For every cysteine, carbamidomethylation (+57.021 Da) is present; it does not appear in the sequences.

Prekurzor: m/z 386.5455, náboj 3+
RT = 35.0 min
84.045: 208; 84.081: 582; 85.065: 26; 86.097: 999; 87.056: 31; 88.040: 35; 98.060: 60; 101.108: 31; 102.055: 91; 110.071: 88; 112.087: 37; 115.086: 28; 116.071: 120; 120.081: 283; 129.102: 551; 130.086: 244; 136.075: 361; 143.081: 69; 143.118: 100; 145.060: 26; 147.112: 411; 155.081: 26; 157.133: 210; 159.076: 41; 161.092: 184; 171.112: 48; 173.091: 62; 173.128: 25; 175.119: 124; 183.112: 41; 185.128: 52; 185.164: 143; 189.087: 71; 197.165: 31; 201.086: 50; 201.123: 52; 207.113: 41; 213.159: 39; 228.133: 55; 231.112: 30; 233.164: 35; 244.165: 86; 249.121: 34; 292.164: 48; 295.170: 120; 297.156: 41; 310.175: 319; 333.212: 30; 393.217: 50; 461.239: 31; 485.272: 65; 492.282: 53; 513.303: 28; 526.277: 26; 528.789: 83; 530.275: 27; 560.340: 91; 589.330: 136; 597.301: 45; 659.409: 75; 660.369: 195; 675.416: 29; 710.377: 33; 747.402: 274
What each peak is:
147.112 y1 +K
310.175 y2 +Y
485.272 y7²⁺
528.789 y8²⁺ +S
189.087 b2 +TS
129.102 y1-H2O
130.086 y1-NH3
292.164 y2-H2O
161.092 a2
513.303 internal K[+42.0470]IND
84.081 imm(K-NH3)
86.097 imm(L/I)
87.056 imm(N)
88.040 imm(D)
101.108 imm(K)
120.081 imm(F)
136.075 imm(Y)
Match: TSFK[+42.0470]INDYK
ID confidence: 85%
Modified residues: trimethylation on K4; Calculated monoisotopic mass: 1156.6128 Da; Share of listed intensity explained: 56%; Cleavages seen: 4 of 8; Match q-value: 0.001; Observed mass: 1156.615 Da; Order not fixed by the main ion series: F3-D7

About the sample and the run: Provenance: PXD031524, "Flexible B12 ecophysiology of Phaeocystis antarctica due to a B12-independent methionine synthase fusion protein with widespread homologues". This sample is of Phaeocystis antarctica origin. The proteins had been digested by trypsin. Mass spectrometer: Q Exactive.